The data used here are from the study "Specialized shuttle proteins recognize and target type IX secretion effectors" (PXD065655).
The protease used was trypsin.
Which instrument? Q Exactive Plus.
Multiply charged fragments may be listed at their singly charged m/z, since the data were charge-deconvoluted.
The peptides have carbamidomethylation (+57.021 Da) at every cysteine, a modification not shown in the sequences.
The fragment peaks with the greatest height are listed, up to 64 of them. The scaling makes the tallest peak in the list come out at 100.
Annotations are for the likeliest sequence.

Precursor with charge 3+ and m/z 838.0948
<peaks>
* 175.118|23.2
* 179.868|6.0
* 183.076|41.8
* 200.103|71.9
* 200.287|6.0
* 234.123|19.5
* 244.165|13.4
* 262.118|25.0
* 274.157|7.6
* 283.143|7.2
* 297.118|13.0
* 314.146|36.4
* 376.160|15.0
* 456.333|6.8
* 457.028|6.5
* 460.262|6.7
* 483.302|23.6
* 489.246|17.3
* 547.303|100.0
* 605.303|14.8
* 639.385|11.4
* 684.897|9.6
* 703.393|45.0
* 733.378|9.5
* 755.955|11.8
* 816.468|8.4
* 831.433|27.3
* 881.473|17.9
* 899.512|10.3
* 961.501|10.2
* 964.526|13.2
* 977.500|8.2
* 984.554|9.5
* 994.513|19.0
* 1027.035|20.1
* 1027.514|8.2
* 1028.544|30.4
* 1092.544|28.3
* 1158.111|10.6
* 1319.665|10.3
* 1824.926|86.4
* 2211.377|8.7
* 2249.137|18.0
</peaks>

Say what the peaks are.
175.12 -> y1 | 183.08 -> b2-17 | 200.10 -> b2 | 234.12 -> int NF-28 | 262.12 -> int NF | 274.16 -> y4^2 | 297.12 -> b3-17 | 314.15 -> b3 | 376.16 -> int NFN | 483.30 -> y4-64 | 489.25 -> int NFNL | 547.30 -> y4 | 703.39 -> y6 | 816.47 -> y7 | 831.43 -> y14^2 | 899.51 -> y8-64 | 1028.54 -> y9-64 | 1092.54 -> y9 | 1319.67 -> y11 | 1824.93 -> y15

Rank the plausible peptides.
  AQNFNLYTQLNIEM[+15.9949]IGVPM[+15.9949]KR (0.99)

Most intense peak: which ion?
The peak at m/z 547.303 comes from y4, that is, the last 4 residues (PMKR), charge 1+.

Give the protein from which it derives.
Peptidase family M28 (SAMN05444388_103440, A0A1M5LFZ9), residues 195 to 215.